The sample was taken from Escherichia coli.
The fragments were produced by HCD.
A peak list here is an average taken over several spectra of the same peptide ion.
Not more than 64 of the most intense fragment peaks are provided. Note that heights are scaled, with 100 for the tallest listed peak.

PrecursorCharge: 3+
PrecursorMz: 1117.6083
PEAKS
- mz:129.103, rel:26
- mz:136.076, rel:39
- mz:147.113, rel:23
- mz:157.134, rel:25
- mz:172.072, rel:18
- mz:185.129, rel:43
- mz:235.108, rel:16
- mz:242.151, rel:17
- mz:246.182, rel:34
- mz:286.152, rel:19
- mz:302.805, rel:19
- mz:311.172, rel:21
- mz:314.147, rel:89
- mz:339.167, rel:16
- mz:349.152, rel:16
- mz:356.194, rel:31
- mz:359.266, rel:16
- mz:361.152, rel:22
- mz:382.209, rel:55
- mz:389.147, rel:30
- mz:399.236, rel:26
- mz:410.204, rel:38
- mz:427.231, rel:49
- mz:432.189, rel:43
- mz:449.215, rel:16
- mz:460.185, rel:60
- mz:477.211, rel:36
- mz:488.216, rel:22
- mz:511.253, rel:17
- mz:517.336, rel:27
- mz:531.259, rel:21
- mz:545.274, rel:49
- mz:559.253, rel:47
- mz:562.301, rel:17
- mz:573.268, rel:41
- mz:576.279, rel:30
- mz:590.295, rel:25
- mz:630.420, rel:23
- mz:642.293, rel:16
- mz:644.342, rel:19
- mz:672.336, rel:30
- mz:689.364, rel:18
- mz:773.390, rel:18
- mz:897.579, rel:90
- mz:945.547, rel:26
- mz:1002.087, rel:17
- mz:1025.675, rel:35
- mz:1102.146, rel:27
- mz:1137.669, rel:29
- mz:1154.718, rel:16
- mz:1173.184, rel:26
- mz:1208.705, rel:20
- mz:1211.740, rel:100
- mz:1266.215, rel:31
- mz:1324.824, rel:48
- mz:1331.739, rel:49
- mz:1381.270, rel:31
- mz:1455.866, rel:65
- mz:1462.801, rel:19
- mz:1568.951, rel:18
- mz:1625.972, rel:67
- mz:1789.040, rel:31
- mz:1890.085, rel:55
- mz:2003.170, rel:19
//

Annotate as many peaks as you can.
147.113 y1 +K | 246.182 y2 +V | 359.266 y3 +I | 517.336 y5 +SA | 630.420 y6 +L | 897.579 y9 +PAV | 1025.675 y10 +K | 1154.718 y11 +E | 1211.740 y12 +G | 1324.824 y13 +L | 1455.866 y14 +M | 1568.951 y15 +I | 1625.972 y16 +G | 1789.040 y17 +Y | 1890.085 y18 +T | 945.547 y18^2 | 2003.170 y19 +I | 1002.087 y19^2 | 1102.146 y21^2 +SL | 1137.669 y22^2 +A | 1173.184 y23^2 +A | 1208.705 y24^2 +A | 1266.215 y25^2 +D | 1331.739 y26^2 +M | 1381.270 y27^2 +V | 1462.801 y28^2 +Y | 185.129 b2 +IA | 242.151 b3 +G | 356.194 b4 +N | 427.231 b5 +A | 590.295 b6 +Y | 689.364 b7 +V | 129.103 y1-H2O | 339.167 b4-NH3 | 410.204 b5-NH3 | 573.268 b6-NH3 | 672.336 b7-NH3 | 157.134 a2 | 399.236 a5 | 562.301 a6 | 172.072 internal GN | 235.108 internal AY | 314.147 internal AGNA | 349.152 internal NAY | 389.147 internal MDAA | 136.076 imm. Y

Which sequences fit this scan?
IAGNAYVMDAAASLITYGIMLGEKPAVLSAIVK (confidence 0.99)

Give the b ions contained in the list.
b2, b3, b4, b5, b6 and b7.